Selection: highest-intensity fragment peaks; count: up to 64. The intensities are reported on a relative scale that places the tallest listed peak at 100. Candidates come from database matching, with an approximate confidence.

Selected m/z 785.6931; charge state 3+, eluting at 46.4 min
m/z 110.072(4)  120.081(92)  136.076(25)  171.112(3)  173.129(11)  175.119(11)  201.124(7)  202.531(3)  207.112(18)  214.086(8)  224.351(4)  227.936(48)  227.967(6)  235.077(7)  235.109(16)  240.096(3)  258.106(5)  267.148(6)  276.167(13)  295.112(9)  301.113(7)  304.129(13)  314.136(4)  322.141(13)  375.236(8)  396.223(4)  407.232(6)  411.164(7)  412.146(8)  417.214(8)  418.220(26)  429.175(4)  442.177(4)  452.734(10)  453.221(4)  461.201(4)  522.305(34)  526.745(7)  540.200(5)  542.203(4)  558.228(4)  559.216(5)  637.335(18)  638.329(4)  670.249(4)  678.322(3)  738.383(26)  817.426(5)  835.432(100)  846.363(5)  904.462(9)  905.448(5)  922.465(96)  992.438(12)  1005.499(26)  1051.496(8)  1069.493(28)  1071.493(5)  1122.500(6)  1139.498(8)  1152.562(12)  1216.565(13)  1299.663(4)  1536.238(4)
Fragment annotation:
ion	m/z
immonium F	120.081
immonium Y	136.076
int SI-CO	173.129
y1	175.119
int SI	201.124
a2	207.112
int M(+15.99)S	235.077
b2	235.109
y2	276.167
int FM(+15.99)	295.112
int NGE	301.113
b3-H2O	304.129
int PTD	314.136
b3	322.141
y3	375.236
b4-H2O	417.214
y7^2	418.220
int EQNG	429.175
int FFM(+15.99)	442.177
y8-H2O^2	452.734
y8-NH3^2	453.221
int PTDF	461.201
y4	522.305
y9-NH3^2	526.745
y5	637.335
y6	738.383
y7-H2O	817.426
y7	835.432
b8-NH3	846.363
y8-H2O	904.462
y8-NH3	905.448
y8	922.465
b9	992.438
y9-CH4SO	1005.499
y9-H2O	1051.496
y9	1069.493
b10	1139.498
y10	1216.565
Peptide: YASIEQNGEFFM(+15.99)SPTDFVTR
Estimated confidence: 99%
Modified residues: oxidation on M12
Molecular formula: C105H151N25O35S
Intensity explained: 80%
Measured neutral mass: 2354.057 Da
Residues whose order the peaks leave open: Y1-A2, I4-E9

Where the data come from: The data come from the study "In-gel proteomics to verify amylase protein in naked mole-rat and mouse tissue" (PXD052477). Species listed for the study: Mus musculus and Heterocephalus glaber. The sample: extract: in-gel tryptic digest. The digestion used trypsin. The peptide ions were fragmented by HCD; the mass spectrometer was Orbitrap Exploris 480.